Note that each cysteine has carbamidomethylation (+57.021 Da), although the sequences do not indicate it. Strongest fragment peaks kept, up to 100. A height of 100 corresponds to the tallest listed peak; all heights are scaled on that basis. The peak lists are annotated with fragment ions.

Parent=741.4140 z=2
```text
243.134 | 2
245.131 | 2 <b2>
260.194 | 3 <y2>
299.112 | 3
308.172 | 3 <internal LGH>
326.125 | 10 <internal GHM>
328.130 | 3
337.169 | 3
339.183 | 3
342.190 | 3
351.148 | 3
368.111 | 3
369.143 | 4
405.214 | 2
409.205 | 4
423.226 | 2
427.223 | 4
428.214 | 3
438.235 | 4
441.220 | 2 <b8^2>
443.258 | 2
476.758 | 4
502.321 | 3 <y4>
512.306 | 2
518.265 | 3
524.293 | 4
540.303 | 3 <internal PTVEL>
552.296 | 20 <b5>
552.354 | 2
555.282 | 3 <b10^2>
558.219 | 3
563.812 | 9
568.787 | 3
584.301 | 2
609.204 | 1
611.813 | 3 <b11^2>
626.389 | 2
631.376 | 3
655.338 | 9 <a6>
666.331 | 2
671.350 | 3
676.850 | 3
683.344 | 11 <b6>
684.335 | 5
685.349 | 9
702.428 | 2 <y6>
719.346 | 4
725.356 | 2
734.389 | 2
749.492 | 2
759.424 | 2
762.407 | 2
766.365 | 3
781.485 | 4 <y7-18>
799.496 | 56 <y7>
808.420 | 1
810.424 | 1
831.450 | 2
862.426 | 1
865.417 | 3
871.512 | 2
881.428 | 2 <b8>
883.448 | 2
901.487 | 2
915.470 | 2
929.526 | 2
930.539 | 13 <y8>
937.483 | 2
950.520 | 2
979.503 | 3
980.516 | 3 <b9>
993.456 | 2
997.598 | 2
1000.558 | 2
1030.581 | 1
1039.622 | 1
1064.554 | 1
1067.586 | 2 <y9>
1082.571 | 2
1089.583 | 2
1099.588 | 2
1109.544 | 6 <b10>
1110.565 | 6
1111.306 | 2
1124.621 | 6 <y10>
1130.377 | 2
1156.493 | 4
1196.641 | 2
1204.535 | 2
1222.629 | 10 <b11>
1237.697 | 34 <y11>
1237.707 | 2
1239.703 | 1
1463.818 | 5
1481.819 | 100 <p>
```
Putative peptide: MLLGHMPTVELLK - 99%
Calculated mass: 1480.8146 Da
Mass error: -0.8 ppm
Bonds covered: 10 of 12
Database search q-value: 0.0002
Source protein: PCI domain-containing protein 2 (PCID2, Q5JVF3)
Species: Homo sapiens
Observed mass: 1480.813 Da

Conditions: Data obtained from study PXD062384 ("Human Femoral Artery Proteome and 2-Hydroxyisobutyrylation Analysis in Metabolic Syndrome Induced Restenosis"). Source species: Homo sapiens. Cleavage enzyme: trypsin. The data come from timsTOF Pro. Fragment peaks have been charge-reduced to 1+ wherever their charge could be determined.